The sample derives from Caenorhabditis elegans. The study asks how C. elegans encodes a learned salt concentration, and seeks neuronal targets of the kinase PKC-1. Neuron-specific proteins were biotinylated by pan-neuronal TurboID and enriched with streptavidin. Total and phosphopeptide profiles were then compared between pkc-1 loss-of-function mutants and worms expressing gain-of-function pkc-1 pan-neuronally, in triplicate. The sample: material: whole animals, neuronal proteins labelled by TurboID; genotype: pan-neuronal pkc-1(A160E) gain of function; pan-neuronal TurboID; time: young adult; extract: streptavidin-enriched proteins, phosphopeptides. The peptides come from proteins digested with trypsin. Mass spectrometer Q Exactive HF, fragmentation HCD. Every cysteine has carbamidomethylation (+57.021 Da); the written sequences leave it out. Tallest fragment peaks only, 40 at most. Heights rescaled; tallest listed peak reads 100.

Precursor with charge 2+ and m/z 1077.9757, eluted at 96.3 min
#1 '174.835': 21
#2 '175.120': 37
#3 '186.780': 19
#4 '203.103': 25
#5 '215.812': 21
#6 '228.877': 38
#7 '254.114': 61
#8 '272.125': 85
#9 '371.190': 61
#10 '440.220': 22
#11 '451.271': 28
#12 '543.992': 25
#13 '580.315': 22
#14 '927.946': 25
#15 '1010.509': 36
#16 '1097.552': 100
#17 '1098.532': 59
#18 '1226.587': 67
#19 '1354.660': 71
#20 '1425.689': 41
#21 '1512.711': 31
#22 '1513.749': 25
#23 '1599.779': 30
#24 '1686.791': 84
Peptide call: TTS(+79.97)VSSSAQESSTEIEYLR, 0.95
PTMs: phosphorylation on S3
Molecular formula: C85H140N23O40P
Theoretical neutral mass: 2153.9366 Da
Error: +0.1 ppm
Cleavages seen: 12 of 18
Source protein: Dynactin subunit 1 (dnc-1, E2JKZ0)
Protein positions: 305-323
Protein's organism: Caenorhabditis elegans
Measured neutral mass: 2153.937 Da
Assignments: [(175.120, "y1 +R"), (451.271, "y3 +YL"), (580.315, "y4 +E"), (1010.509, "y8"), (1097.552, "y9 +S"), (1226.587, "y10 +E"), (1354.660, "y11 +Q"), (1425.689, "y12 +A"), (1512.711, "y13 +S"), (1599.779, "y14 +S"), (1686.791, "y15 +S"), (203.103, "b2 +TT"), (927.946, "y17-H3PO4(2+)"), (272.125, "b3-H3PO4"), (371.190, "b4-H3PO4")]